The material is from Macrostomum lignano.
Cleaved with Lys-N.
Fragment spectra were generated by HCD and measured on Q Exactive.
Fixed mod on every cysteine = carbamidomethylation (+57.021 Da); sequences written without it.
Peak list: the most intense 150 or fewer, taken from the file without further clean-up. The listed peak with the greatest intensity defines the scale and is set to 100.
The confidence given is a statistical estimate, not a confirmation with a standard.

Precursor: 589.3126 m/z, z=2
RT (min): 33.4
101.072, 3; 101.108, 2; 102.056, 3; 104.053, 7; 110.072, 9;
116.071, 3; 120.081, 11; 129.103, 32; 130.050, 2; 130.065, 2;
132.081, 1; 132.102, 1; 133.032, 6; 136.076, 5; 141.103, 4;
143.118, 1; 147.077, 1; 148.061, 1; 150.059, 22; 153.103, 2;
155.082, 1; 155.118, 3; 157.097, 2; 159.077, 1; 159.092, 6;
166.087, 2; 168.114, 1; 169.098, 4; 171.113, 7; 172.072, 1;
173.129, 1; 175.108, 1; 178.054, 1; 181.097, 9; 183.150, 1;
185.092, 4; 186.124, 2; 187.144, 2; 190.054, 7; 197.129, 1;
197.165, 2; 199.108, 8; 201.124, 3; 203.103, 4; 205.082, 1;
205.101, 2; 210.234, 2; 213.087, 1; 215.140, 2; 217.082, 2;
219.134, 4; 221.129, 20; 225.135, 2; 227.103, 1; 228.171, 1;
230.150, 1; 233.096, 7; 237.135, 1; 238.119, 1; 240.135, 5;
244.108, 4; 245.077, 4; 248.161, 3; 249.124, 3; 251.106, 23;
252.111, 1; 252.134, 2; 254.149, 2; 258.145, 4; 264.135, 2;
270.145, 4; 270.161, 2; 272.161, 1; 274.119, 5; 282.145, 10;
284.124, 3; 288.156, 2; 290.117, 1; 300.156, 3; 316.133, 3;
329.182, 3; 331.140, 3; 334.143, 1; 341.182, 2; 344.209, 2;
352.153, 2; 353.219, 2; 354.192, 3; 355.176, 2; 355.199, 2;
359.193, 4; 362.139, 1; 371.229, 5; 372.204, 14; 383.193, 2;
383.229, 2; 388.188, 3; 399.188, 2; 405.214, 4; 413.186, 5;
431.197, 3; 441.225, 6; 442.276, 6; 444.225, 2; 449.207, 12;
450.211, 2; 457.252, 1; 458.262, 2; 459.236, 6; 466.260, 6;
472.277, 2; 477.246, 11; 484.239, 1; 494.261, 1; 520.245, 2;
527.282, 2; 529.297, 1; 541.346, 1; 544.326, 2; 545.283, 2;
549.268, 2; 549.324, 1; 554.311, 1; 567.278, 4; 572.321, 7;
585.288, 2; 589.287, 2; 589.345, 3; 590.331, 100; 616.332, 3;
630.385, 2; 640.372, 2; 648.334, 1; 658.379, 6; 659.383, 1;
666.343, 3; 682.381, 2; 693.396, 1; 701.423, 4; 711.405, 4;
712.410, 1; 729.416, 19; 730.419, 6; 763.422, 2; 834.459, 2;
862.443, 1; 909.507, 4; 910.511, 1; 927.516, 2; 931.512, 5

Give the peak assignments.
251.11 y2, 150.06 y1, 729.42 b7, 449.21 y4, 282.15 internal-PTT-H2O, 233.10 y2-H2O, 104.05 immonium M, 658.38 b6, 730.42 b7 M+1, 371.23 b3, 240.14 b2-H2O, 711.41 b7-H2O, 359.19 internal-SSLA, 258.15 b2, 270.15 internal-APT, 909.51 b9-H2O, 701.42 a7, 431.20 y4-H2O, 102.06 immonium E, 300.16 internal-PTT, 101.11 a1, 927.52 b9, 353.22 b3-H2O, 288.16 internal-ISS, 640.37 b6-H2O, 254.15 internal-SLA-H2O, 252.13 internal-APT-H2O, 458.26 b4, 450.21 y4 M+1, 520.25 y5, 527.28 b5-H2O, 630.39 a6, 383.23 internal-LAPT, 352.15 y3, 659.38 b6 M+1, 272.16 internal-SLA, 252.11 y2 M+1, 712.41 b7-H2O M+1, 910.51 b9-H2O M+1, 230.15 a2, 334.14 y3-H2O

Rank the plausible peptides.
1. KEISSLAPTTM	99%

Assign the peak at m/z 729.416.
The peak at m/z 729.416 is b7: the first 7 residues (KEISSLA), charge 1+.